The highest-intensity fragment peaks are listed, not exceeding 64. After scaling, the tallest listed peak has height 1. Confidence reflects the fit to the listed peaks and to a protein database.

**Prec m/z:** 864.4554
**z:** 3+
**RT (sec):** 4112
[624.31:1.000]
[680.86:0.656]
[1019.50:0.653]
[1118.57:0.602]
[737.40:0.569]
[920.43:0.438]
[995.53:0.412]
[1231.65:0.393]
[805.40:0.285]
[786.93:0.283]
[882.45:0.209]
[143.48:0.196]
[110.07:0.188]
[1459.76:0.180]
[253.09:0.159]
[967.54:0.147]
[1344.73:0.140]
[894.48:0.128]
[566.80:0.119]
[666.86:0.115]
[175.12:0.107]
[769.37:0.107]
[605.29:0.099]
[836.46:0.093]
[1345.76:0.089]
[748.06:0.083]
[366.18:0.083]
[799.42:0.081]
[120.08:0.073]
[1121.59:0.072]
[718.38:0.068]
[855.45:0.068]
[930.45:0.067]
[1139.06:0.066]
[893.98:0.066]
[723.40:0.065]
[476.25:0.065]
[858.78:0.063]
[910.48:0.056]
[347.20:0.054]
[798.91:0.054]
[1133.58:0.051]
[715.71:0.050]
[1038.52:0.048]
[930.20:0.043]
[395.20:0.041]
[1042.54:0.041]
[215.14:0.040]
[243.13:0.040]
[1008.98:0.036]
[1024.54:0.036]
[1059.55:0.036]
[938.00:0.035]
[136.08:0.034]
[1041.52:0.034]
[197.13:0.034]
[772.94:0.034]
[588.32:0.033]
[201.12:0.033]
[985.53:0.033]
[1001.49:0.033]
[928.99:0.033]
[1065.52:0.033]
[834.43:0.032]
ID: unidentified
Measured neutral mass: 2590.344 Da

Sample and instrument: The sample was sourced from Caenorhabditis elegans. Sample details: treatment: BS3 cross-linking; dose: 0.5 mM BS3; extract: in-gel trypsin digest of cross-linked bands. Enzyme: trypsin. Tandem mass spectra were obtained on Orbitrap Ascend.